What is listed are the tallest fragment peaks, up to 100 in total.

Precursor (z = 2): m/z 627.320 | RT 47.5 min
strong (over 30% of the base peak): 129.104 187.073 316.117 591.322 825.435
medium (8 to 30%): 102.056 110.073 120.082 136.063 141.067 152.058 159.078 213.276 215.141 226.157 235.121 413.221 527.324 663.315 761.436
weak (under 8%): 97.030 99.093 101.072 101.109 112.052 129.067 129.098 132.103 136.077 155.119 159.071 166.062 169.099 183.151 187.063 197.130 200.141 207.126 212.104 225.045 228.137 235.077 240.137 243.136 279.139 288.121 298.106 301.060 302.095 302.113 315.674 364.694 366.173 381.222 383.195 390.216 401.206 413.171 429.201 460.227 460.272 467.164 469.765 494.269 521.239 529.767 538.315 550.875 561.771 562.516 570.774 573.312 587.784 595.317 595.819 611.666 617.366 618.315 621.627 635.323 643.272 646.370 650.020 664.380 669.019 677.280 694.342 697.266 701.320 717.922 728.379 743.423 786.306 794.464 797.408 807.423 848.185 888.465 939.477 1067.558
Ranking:
1. GEELPHPKSM(ox)L (0.99)
Theoretical neutral mass: 1252.6122 Da | Intensity explained: 69% | Cleavages seen: 9 of 10 | Neutral mass: 1252.625 Da | Order not fixed by the main ion series: G1-E2
Annotated peaks:
immonium K: 101.109
immonium E: 102.056
immonium H: 110.073
y1: 132.103
a2: 159.078
b2: 187.073
int PH-CO: 207.126
y2-CH4SO: 215.141
int PK: 226.157
int SM(ox): 235.077
int PH: 235.121
int EL: 243.136
y2: 279.139
a3: 288.121
b3-H2O: 298.106
b3: 316.117
y6^2: 364.694
y3: 366.173
y7-CH4SO^2: 381.222
a4: 401.206
y7^2: 413.221
b4: 429.201
int PKSM(ox): 460.227
int PHPK: 460.272
y8^2: 469.765
y4: 494.269
y5-CH4SO: 527.324
b10^2: 561.771
y5-H2O: 573.312
y5: 591.322
p-CH4SO^2: 595.317
p-CH4SO^2 iso1: 595.819
p-H2O^2: 618.315
a6: 635.323
b6: 663.315
y6-CH4SO: 664.380
int PHPKSM(ox): 694.342
y6: 728.379
y7-CH4SO: 761.436
y7-H2O: 807.423
y7: 825.435
b8: 888.465
y9: 1067.558

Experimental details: The sample was taken from Homo sapiens. Protease treatment was omitted before the peptides were measured. Spectra were acquired by HCD fragmentation; the instrument was Q Exactive HF.